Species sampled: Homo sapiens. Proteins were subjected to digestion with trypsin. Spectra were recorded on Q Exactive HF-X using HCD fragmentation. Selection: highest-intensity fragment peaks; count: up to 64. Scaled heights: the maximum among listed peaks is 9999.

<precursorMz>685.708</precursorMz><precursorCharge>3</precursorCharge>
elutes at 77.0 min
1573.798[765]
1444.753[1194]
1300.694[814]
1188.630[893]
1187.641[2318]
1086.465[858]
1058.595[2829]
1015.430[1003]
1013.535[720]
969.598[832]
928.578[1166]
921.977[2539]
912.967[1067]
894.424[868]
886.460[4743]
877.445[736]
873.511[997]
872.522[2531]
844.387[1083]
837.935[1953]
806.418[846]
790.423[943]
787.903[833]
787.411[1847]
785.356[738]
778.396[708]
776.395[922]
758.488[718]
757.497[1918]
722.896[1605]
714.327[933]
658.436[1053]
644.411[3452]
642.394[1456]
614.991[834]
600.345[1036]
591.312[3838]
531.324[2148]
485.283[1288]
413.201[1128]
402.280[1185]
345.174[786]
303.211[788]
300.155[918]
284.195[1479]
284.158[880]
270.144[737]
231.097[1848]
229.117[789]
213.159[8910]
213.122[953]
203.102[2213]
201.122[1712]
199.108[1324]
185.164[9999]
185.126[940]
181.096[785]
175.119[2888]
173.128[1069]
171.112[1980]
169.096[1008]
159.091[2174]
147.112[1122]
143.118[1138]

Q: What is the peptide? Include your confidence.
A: LVAPTEGSLEWDILEVKR
ID confidence: 99%

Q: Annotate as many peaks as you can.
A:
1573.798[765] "y_13"
1444.753[1194] "y_12"
1300.694[814] "?"
1188.630[893] "?"
1187.641[2318] "y_9"
1086.465[858] "?"
1058.595[2829] "y_8"
1015.430[1003] "?"
1013.535[720] "?"
969.598[832] "?"
928.578[1166] "?"
921.977[2539] "y_16++"
912.967[1067] "y_16-H2O++"
894.424[868] "?"
886.460[4743] "y_15++"
877.445[736] "y_15-H2O++"
873.511[997] "?"
872.522[2531] "y_7"
844.387[1083] "?"
837.935[1953] "y_14++"
806.418[846] "?"
790.423[943] "?"
787.903[833] "?"
787.411[1847] "y_13++"
785.356[738] "?"
778.396[708] "y_13-H2O++"
776.395[922] "?"
758.488[718] "?"
757.497[1918] "y_6"
722.896[1605] "y_12++"
714.327[933] "?"
658.436[1053] "?"
644.411[3452] "y_5"
642.394[1456] "?"
614.991[834] "y_16+++"
600.345[1036] "?"
591.312[3838] "y_15+++"
531.324[2148] "y_4"
485.283[1288] "?"
413.201[1128] "?"
402.280[1185] "y_3"
345.174[786] "?"
303.211[788] "y_2"
300.155[918] "?"
284.195[1479] "b_3"
284.158[880] "?"
270.144[737] "int APT"
231.097[1848] "int TE"
229.117[789] "int DI"
213.159[8910] "b_2"
213.122[953] "?"
203.102[2213] "int TE-CO"
201.122[1712] "int SL"
199.108[1324] "int PT"
185.164[9999] "a_2"
185.126[940] "?"
181.096[785] "int PT-H2O"
175.119[2888] "y_1"
173.128[1069] "int SL-CO"
171.112[1980] "int VA"
169.096[1008] "int AP"
159.091[2174] "imm W"
147.112[1122] "?"
143.118[1138] "int VA-CO"